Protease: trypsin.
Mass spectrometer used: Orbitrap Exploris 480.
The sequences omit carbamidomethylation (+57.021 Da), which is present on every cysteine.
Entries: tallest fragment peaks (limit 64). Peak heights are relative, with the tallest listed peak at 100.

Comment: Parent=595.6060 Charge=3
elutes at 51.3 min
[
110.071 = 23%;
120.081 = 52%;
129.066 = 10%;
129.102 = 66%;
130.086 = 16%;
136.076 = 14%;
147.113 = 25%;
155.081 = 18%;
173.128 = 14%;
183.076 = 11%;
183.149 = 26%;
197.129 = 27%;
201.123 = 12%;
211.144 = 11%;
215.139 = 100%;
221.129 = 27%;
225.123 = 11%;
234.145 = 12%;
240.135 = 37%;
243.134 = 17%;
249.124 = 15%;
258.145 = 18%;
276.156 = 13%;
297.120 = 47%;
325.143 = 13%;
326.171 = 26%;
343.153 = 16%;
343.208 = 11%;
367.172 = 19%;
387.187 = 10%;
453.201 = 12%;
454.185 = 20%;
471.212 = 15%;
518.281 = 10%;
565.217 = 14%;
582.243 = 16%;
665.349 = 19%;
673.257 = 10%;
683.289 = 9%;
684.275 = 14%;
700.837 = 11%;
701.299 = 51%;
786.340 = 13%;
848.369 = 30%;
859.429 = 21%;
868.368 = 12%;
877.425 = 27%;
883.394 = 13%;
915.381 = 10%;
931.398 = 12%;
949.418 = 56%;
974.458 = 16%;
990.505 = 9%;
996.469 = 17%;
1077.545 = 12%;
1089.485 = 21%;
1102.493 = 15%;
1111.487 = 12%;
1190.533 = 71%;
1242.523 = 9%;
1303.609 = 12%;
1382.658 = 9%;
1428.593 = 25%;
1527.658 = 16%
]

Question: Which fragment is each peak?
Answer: 120.081 is imm. F, 129.102 is y1-H2O, 130.086 is y1-NH3, 147.113 is y1, 234.145 is y2, 240.135 is b3-H2O, 258.145 is b3, 868.368 is y7, 996.469 is y8, 1111.487 is y9, 1242.523 is y10, 1428.593 is y12, 1527.658 is y13

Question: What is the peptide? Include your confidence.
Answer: GSIVGEMDKNDFEESK, 0.99

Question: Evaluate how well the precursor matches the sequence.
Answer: The m/z should be 595.6051 in theory, so the error is +1.5 ppm.